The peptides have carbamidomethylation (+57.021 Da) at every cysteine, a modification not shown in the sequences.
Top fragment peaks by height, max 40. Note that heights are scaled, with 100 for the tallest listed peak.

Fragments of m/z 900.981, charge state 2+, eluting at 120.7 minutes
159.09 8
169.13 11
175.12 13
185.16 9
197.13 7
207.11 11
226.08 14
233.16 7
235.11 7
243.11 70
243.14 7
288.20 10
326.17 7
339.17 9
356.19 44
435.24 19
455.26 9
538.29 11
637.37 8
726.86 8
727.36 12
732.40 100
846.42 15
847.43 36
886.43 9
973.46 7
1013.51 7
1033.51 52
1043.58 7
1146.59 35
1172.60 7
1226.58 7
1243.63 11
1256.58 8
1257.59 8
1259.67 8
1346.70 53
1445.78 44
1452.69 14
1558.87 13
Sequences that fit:
- NQIVSLLWDPVTPYR (confidence 0.99)
PTMs: none | Formula: C84H129N21O23 | Theoretical neutral mass: 1799.9570 Da | Share of listed intensity explained: 75% | Bonds covered: 10 of 14 | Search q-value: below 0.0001 | Precursor neutral mass: 1799.947 Da | Residues whose order the peaks leave open: N1-Q2, P10-T12, P13-Y14
Marked peaks:
* 159.09 = imm W
* 169.13 = internal-PV-CO
* 175.12 = y1
* 197.13 = internal-PV
* 226.08 = b2-NH3
* 243.11 = b2
* 339.17 = b3-NH3
* 356.19 = b3
* 435.24 = y3
* 455.26 = b4
* 637.37 = b6-H2O
* 732.40 = y6
* 847.43 = y7
* 1033.51 = y8
* 1146.59 = y9
* 1259.67 = y10
* 1346.70 = y11
* 1445.78 = y12
* 1558.87 = y13

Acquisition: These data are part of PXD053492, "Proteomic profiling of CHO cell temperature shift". Sample: Cricetulus griseus. Experimental condition: strain: CHO-K1 (monoclonal antibody producing); material: cells; medium: SFM-II; treatment: temperature shift to 31 °C. Digest: trypsin. The fragmentation method was HCD, and the measurements were made on Orbitrap Eclipse.